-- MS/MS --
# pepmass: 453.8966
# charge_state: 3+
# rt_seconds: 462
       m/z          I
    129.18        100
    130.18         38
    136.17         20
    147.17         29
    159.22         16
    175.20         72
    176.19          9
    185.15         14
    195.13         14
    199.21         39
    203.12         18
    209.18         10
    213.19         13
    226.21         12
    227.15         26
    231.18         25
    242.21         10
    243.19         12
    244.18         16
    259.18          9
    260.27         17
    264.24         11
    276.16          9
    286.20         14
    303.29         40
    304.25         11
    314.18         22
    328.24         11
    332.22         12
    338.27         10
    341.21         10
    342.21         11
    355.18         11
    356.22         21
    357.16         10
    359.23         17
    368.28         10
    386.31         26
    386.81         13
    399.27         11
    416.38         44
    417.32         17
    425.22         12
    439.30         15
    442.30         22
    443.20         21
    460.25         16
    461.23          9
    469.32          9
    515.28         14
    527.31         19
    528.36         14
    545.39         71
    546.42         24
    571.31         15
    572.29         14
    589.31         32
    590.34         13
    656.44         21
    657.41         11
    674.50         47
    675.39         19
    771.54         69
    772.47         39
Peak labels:
y1 175.20
b2-18 226.21
b2-17 227.15
b2 244.18
y2 303.29
b3-18 341.21
b3-17 342.21
b3 359.23
y6(2+) 386.31
y3 416.38
b4 460.25
y4 545.39
y4 isotope 546.42
b5-18 571.31
b5 589.31
b5 isotope 590.34
y5 674.50
y5 isotope 675.39
y6 771.54
y6 isotope 772.47
Best match: KDDTEPEEIKR
Certainty: secure
Modified residues: none
Chemical formula: C56H94N16O23
Error: +0.1 ppm
Backbone bonds with an ion: 9 of 10
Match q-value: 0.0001
Protein: Heat shock protein cognate 5 (408605, A0A7M6ULL9)
Protein positions: 631-641
Species: Apis mellifera
Residues whose order the peaks leave open: K1-D2

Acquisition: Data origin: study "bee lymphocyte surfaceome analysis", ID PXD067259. Species of origin: Apis mellifera. Digestion protease: trypsin. Measured on Orbitrap Exploris 240 (HCD). The fragment scans are low resolution (about ±0.5 m/z).